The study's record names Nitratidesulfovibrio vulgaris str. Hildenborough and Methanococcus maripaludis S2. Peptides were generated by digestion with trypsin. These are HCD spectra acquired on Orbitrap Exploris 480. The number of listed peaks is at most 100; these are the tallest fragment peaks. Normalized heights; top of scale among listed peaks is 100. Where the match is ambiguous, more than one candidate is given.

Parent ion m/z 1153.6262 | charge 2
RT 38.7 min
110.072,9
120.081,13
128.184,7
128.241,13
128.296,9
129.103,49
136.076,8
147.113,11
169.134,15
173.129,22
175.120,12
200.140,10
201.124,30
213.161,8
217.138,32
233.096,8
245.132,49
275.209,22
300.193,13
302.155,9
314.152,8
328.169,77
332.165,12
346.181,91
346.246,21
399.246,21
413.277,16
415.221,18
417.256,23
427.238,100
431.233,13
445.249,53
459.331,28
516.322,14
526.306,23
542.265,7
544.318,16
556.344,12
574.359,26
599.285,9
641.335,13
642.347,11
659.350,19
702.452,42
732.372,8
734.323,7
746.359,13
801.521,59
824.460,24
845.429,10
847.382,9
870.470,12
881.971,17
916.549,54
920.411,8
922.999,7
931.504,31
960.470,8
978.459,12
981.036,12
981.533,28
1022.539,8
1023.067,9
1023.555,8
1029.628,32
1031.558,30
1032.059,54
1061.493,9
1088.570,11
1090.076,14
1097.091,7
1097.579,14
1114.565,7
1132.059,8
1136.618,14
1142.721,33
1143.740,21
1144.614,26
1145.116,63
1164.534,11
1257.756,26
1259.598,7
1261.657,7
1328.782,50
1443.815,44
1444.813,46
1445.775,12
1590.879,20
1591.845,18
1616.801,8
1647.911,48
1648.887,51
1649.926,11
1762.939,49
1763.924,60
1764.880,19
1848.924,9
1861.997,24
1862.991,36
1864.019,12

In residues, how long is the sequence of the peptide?
It contains 21 residues.

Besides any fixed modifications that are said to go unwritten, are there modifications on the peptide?
Nope.

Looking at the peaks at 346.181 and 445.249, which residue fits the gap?
Observed difference: 99.068. Matching residue: valine (V). Residue mass: 99.068.

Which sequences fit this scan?
LMTVVDGFDADLIDVKDLAKK (near certain, 99%)

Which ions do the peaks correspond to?
147.113 (y1); 275.209 (y2); 346.246 (y3); 459.331 (y4); 574.359 (y5); 702.452 (y6); 801.521 (y7); 916.549 (y8); 1029.628 (y9); 1142.721 (y10); 1257.756 (y11); 1328.782 (y12); 1443.815 (y13); 1590.879 (y14); 1647.911 (y15); 824.460 (y15^2+); 1762.939 (y16); 881.971 (y16^2+); 1861.997 (y17); 931.504 (y17^2+); 981.036 (y18^2+); 1031.558 (y19^2+); 1097.091 (y20^2+); 245.132 (b2); 346.181 (b3); 445.249 (b4); 544.318 (b5); 659.350 (b6); 978.459 (b9); 1164.534 (b11); 129.103 (y1-H2O); 556.344 (y5-H2O); 922.999 (y17-NH3^2+); 1088.570 (y20-NH3^2+); 328.169 (b3-H2O); 427.238 (b4-H2O); 526.306 (b5-H2O); 641.335 (b6-H2O); 845.429 (b8-H2O); 1259.598 (b12-H2O); 217.138 (a2); 417.256 (a4); 516.322 (a5); 1144.614 (p-H2O^2+); 1145.116 (p-NH3^2+); 173.129 (int. TV-CO); 200.140 (int. AK); 201.124 (int. TV); 233.096 (int. MT); 300.193 (int. TVV); 314.152 (int. MTV-H2O); 332.165 (int. MTV); 415.221 (int. TVVD); 431.233 (int. MTVV); 120.081 (imm(F)); 1032.059 (y19^2+ 13C); 1444.813 (y13 13C); 1862.991 (y17 13C)